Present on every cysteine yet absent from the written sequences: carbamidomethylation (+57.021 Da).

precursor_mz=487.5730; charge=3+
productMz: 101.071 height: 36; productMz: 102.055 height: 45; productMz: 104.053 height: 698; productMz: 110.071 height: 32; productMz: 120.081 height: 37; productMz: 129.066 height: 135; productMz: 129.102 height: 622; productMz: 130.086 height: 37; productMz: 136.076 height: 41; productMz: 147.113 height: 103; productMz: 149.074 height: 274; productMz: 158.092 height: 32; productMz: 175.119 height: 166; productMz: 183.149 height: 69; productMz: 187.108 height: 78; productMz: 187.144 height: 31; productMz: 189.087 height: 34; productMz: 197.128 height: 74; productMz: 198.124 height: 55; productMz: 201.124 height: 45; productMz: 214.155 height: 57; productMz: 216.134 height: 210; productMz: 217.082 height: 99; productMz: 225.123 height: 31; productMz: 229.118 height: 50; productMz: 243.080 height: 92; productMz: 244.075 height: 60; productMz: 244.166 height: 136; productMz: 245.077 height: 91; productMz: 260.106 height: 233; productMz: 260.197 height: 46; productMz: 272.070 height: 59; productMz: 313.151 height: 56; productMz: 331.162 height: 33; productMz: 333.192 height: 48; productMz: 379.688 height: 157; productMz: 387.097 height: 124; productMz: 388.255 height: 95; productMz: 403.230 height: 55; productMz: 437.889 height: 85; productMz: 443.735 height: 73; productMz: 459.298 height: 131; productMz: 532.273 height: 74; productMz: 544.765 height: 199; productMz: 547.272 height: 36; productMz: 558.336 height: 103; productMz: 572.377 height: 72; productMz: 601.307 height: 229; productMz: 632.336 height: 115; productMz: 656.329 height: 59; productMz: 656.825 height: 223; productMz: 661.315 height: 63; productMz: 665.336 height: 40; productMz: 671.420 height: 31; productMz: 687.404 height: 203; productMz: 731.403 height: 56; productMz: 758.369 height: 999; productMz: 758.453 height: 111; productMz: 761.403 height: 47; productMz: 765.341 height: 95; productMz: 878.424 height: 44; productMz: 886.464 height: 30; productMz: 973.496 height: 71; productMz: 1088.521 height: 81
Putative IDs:
* MQIDSKPEELDR	firm, 99%
Mods: none
Mass error: -0.4 ppm
Bonds covered: 10 of 11
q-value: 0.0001
Measured neutral mass: 1459.697 Da
Annotated peaks: 101.071 -> immonium Q | 102.055 -> immonium E | 104.053 -> immonium M | 158.092 -> y1-NH3 | 175.119 -> y1 | 198.124 -> internal-SK-H2O | 201.124 -> internal-ID-CO | 216.134 -> internal-SK | 229.118 -> internal-ID | 243.080 -> b2-NH3 | 260.106 -> b2 | 331.162 -> y5++ | 379.688 -> y6++ | 403.230 -> y3 | 443.735 -> y7++ | 532.273 -> y4 | 544.765 -> y9++ | 601.307 -> y10++ | 656.329 -> y11-H2O++ | 656.825 -> y11-NH3++ | 661.315 -> y5 | 665.336 -> y11++ | 758.369 -> y6 | 886.464 -> y7 | 973.496 -> y8 | 1088.521 -> y9

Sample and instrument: Digestion: trypsin. Instrument = Orbitrap Exploris 480; fragmentation = HCD.